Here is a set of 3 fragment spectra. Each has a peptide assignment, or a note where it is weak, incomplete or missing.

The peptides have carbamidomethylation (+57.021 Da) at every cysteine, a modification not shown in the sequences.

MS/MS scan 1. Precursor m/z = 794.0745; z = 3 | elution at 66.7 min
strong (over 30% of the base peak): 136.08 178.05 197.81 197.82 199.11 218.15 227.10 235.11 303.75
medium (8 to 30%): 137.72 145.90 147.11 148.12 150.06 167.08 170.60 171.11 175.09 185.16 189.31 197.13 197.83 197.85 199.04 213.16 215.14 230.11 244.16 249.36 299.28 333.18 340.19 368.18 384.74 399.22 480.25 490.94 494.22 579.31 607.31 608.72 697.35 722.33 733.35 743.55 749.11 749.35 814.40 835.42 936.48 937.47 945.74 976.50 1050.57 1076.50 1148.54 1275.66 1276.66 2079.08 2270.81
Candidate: GSQ(+0.98)QYRALTVPELTQQVFDAK
Conf.: doubtful
Other contenders: GSQQYR(+0.98)ALTVPELTQQVFDAK [doubtful]; GSQQ(+0.98)YRALTVPELTQQVFDAK [doubtful]
Localization is not certain.
Peak assignments (top candidate):
147.11,y1
218.15,y2
333.18,y3
480.25,y4
579.31,y5
936.48,y8
1275.66,y11
340.19,internal-PEL
697.35,internal-PELTQQ
136.08,Imm-Y
1276.66,y11+i

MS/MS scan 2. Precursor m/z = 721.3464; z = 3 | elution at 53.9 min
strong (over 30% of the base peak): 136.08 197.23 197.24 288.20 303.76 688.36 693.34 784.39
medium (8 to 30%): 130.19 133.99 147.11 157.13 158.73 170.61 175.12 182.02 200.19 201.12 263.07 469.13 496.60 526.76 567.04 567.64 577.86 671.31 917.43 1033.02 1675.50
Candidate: DQREAALVDM(+15.99)VNDGVEDLR isolated at M+1
Conf.: fairly confident
Elemental formula: C87H145N27O35S | Bond coverage: 6 of 18 | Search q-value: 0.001 | Protein: Glutathione S-transferase (LOC100053249, F6VSN2) | Organism: Equus caballus | Stretches of unproven order: D1-A6, V8-V11, N12-D13, G14-D17
Peak assignments:
175.12,y1
288.20,y2
688.36,y6
917.43,y8
671.31,b6
784.39,b7

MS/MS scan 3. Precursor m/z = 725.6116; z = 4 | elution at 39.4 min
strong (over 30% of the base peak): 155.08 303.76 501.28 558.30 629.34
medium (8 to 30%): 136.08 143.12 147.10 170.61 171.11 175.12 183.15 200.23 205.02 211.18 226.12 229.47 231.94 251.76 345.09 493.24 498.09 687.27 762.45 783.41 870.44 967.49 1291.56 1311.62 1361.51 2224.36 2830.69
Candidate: GLTGPIGP(+15.99)P(+15.99)GPAGAP(+15.99)GDKGETGPSGPAGPTGAR
Conf.: doubtful
Other contenders: GLTGPIGPP(+15.99)GP(+15.99)AGAP(+15.99)GDKGETGPSGPAGPTGAR [doubtful]; GLTGP(+15.99)IGPP(+15.99)GPAGAP(+15.99)GDKGETGPSGPAGPTGAR [doubtful]
Localization is not certain.
Peak assignments (top candidate):
175.12,y1
501.28,y5
558.30,y6
629.34,y7
783.41,y9
870.44,y10
967.49,y11
1311.62,y15
171.11,b2
143.12,a2
226.12,internal-GPA

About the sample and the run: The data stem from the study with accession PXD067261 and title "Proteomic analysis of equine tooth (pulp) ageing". Source species: Equus caballus. Recorded for this sample: material: dental pulp of cheek tooth; extract: guanidine hydrochloride extract. Enzymatic digestion was performed using trypsin. Recorded on Q Exactive HF.